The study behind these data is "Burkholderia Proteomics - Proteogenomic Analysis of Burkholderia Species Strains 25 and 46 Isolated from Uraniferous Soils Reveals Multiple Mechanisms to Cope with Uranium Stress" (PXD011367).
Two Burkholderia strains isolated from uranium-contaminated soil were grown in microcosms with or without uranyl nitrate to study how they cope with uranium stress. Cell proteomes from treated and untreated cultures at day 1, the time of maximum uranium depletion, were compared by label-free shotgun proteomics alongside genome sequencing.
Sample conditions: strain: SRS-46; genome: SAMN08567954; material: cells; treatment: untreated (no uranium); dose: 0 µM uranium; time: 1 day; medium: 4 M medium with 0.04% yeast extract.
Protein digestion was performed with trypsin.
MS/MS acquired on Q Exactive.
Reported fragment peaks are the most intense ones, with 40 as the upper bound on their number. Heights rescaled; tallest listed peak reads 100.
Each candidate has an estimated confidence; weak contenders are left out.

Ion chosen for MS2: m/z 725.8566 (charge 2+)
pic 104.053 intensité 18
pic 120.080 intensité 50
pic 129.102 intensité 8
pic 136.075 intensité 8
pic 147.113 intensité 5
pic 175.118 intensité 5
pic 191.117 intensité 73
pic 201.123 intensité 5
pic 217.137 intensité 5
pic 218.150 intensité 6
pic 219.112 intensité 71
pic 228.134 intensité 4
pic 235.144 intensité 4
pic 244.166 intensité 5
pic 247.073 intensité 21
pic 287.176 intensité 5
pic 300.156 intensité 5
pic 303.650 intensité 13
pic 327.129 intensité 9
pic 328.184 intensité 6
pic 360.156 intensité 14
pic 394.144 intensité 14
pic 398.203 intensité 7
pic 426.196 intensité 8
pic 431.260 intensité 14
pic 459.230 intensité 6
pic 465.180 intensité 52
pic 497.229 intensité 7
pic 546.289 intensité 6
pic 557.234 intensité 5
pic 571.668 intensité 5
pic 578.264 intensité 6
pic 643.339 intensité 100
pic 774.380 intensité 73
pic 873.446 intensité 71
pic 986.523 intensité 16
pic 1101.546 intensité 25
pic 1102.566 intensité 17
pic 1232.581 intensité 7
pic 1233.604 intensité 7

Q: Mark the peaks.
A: 147.113: y1 | 218.150: y2 | 431.260: y4 | 546.289: y5 | 643.339: y6 | 774.380: y7 | 873.446: y8 | 986.523: y9 | 1101.546: y10 | 219.112: b2 | 465.180: b4 | 578.264: b5 | 129.102: y1-H2O | 201.123: y2-NH3 | 191.117: a2 | 247.073: internal MD | 327.129: internal PDN | 328.184: internal DIV | 360.156: internal MDI | 394.144: internal FMD | 426.196: internal PDNV | 104.053: immonium M | 120.080: immonium F

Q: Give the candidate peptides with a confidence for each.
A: AFMDIVMPDNVAK [99%]

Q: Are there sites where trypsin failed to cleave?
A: There are none.

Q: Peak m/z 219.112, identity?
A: The signal at m/z 219.112 is annotated b2: the first 2 residues (AF), charge 1+.